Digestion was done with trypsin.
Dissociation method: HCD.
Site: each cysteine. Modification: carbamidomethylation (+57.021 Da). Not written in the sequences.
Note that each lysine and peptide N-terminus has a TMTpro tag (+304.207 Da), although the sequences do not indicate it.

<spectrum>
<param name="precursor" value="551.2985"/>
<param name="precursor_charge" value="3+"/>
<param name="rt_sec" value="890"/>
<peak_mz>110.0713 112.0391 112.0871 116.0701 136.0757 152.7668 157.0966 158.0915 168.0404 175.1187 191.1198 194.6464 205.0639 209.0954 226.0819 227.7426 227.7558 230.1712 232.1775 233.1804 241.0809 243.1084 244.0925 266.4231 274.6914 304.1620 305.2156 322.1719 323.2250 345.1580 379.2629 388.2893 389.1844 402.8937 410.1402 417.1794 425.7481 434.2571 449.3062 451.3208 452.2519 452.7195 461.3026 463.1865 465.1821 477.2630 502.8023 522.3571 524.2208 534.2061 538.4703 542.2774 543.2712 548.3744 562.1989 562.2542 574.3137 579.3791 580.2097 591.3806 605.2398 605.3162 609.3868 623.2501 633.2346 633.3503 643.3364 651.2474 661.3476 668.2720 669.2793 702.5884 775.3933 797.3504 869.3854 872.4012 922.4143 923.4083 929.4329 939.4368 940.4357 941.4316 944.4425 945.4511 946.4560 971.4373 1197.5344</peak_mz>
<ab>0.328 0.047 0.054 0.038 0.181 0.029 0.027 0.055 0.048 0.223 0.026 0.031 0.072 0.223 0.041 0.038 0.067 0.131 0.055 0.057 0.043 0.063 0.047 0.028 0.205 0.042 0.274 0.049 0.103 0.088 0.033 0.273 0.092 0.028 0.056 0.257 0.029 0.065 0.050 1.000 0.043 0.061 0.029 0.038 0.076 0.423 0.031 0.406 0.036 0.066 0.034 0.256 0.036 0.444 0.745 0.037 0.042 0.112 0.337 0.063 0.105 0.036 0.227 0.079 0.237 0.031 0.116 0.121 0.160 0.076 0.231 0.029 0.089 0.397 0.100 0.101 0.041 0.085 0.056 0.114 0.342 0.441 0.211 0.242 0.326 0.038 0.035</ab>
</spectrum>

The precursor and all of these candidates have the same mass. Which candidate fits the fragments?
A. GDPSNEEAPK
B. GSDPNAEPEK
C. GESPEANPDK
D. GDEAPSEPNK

The answer is A, GDPSNEEAPK.

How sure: high
Fragment ions:
274.6914  y2^2
305.2156  tag ion
451.3208  y1
477.2630  b2
548.3744  y2
574.3137  b3
633.3503  a4
643.3364  b4-H2O
661.3476  b4
775.3933  b5